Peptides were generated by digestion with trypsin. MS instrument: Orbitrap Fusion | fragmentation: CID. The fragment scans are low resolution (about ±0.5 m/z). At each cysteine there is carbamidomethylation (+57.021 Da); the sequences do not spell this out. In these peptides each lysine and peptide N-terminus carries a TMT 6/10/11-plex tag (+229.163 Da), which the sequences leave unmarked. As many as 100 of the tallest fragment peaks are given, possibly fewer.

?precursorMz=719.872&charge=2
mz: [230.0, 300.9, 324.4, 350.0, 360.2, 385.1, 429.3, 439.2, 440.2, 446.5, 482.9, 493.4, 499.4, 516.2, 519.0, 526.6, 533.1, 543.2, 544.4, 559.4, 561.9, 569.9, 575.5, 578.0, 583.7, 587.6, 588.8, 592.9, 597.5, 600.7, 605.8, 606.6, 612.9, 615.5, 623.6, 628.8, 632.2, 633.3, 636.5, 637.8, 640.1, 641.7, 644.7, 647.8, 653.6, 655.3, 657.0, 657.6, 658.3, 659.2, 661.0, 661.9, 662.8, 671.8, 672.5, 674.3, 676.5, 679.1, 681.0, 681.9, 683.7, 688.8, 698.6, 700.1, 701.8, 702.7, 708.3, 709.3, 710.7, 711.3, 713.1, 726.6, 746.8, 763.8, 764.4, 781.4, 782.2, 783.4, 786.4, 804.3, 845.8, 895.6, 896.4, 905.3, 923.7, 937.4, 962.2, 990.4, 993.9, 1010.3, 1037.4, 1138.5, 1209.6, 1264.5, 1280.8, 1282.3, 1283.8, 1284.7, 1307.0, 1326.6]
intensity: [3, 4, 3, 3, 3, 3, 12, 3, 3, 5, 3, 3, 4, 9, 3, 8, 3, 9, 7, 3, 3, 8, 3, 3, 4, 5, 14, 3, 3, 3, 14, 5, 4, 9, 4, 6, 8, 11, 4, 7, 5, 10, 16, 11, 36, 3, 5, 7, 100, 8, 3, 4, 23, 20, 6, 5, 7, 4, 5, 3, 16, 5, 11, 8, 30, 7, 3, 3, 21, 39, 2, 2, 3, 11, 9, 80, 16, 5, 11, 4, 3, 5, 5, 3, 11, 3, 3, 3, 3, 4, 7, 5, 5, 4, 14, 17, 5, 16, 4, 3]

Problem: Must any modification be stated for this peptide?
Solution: Nope.

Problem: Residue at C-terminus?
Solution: Arginine [R].

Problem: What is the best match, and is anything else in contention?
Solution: AQNDQHGGLNR
Assignment confidence: very high, 99%

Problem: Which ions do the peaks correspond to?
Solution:
m/z 516.2: y5
m/z 781.4: y7
m/z 896.4: y8
m/z 1138.5: y10
m/z 429.3: b2
m/z 543.2: b3
m/z 658.3: b4
m/z 786.4: b5
m/z 764.4: y7-NH3
m/z 711.3: precursor-H2O++
m/z 659.2: b4 isotope
m/z 782.2: y7 isotope

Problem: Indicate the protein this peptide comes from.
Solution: Transmembrane amino acid transporter (PAPYR_2274, A0ABQ8UQY4), residues 669 to 679.

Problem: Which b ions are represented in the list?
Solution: b2, b3, b4 and b5.